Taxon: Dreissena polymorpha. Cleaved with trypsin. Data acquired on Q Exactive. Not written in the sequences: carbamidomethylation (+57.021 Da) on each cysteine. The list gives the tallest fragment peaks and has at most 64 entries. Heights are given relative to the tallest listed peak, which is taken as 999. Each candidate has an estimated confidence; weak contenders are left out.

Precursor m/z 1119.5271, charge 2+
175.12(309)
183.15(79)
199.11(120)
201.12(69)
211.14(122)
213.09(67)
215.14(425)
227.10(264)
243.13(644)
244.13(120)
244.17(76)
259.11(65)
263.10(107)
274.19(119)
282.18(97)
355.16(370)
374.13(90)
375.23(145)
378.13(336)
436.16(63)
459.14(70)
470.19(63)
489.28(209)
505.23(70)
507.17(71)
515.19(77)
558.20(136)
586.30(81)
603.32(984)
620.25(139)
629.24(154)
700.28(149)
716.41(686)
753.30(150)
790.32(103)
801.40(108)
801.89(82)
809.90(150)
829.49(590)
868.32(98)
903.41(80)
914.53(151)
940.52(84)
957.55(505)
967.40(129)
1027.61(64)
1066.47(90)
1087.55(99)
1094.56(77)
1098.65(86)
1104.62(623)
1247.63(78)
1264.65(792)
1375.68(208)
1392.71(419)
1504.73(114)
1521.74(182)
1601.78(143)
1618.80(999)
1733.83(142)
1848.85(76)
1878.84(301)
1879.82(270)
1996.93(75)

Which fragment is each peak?
  175.12 y1
  274.19 y2
  375.23 y3
  489.28 y4
  603.32 y5
  716.41 y6
  829.49 y7
  957.55 y8
  1104.62 y9
  1264.65 y10
  1392.71 y11
  1521.74 y12
  1618.80 y13
  809.90 y13(2+)
  1733.83 y14
  1848.85 y15
  243.13 b2
  505.23 b4
  620.25 b5
  586.30 y5-NH3
  940.52 y8-NH3
  1247.63 y10-NH3
  1375.68 y11-NH3
  1504.73 y12-NH3
  1601.78 y13-NH3
  215.14 a2
  199.11 internal-PE-CO
  201.12 internal-TV
  213.09 internal-DP
  227.10 internal-PE
  263.10 internal-FD
  355.16 internal-PEQ
  378.13 internal-FDD
  436.16 internal-QCF
  470.19 internal-DPEQ
  507.17 internal-EFDD
  515.19 internal-PEQC
  790.32 internal-PEQCFQ

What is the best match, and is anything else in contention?
IEFDDPEQCFQLINNTVR [high, 99%]

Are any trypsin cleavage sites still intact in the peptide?
No site was missed.

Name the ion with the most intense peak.
m/z 1618.80 represents y13, namely the last 13 residues (PEQCFQLINNTVR), charge 1+.